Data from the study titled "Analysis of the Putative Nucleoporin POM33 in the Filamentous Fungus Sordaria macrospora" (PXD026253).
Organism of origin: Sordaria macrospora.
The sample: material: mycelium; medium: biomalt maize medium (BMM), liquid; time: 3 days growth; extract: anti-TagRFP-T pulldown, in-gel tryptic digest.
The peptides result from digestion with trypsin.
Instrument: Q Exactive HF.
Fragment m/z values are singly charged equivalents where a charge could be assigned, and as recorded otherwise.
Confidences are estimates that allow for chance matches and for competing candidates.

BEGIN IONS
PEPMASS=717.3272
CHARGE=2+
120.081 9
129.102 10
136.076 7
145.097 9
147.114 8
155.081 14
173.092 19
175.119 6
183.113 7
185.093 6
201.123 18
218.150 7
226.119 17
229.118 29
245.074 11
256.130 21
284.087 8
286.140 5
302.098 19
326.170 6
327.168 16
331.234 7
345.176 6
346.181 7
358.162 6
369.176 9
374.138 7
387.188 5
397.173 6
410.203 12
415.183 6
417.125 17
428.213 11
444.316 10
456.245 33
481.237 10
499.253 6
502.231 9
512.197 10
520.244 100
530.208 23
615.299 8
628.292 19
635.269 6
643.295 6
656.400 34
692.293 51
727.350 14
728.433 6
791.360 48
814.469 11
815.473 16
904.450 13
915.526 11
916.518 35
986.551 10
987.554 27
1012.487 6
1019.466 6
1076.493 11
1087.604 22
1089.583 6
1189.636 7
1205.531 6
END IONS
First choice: LDEGDIVGDPM(+15.99)EK
P(correct): 0.99
Theoretical neutral mass: 1432.6392 Da; Error: +0.5 ppm; Cleavages seen: 9 of 12; Protein match: Uncharacterized protein (SMACR_08401, A0A8S8ZA57); Species: Sordaria macrospora; Precursor neutral mass: 1432.640 Da; Residues whose order the peaks leave open: L1-D2, P10-E12
What each peak is:
| m/z | ion |
|---|---|
| 129.102 | y1-H2O |
| 147.114 | y1 |
| 201.123 | a2 |
| 229.118 | b2 |
| 284.087 | DEG-H2O internal |
| 286.140 | GDI internal |
| 302.098 | DEG internal |
| 358.162 | b3 |
| 369.176 | VGDP internal |
| 374.138 | PM(+15.99)E internal |
| 387.188 | a4 |
| 397.173 | b4-H2O |
| 415.183 | b4 |
| 417.125 | DEGD internal |
| 456.245 | y4-CH4SO |
| 502.231 | y4-H2O |
| 512.197 | b5-H2O |
| 520.244 | y4 |
| 530.208 | b5 |
| 615.299 | a6 |
| 628.292 | y6-CH4SO |
| 635.269 | y5 |
| 643.295 | b6 |
| 692.293 | y6 |
| 791.360 | y7 |
| 904.450 | y8 |
| 1019.466 | y9 |
| 1076.493 | y10 |
| 1205.531 | y11 |